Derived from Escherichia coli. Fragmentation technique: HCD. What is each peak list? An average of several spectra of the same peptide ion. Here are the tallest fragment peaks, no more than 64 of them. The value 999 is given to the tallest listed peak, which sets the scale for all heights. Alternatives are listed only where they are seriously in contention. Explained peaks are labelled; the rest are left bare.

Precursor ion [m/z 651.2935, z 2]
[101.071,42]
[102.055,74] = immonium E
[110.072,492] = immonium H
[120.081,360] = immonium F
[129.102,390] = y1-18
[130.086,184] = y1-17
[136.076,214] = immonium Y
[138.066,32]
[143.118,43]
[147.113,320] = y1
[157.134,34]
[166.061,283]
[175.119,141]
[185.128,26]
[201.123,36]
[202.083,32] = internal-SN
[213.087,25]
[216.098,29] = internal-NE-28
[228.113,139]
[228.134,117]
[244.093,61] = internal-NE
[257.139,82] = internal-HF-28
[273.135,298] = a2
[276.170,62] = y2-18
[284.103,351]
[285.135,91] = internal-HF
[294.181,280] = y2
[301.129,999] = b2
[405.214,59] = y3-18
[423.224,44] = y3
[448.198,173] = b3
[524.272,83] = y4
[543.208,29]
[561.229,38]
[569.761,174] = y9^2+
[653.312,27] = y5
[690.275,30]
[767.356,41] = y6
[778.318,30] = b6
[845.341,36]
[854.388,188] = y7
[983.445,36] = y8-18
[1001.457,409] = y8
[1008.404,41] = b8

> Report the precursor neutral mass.
By the relation M = (m/z − 1.00728) × 2, M is 1300.572 Da.

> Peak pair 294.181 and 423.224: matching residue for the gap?
The step is 129.043; glutamate (E) has residue mass 129.043 and matches it.

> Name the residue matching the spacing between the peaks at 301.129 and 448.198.
The separation is 147.069, consistent with phenylalanine (F) at residue mass 147.068.

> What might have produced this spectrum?
1. YHFSNETEFK (confident)

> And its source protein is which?
Uncharacterized protein YffR (yffR, P76549), residues 92 to 101.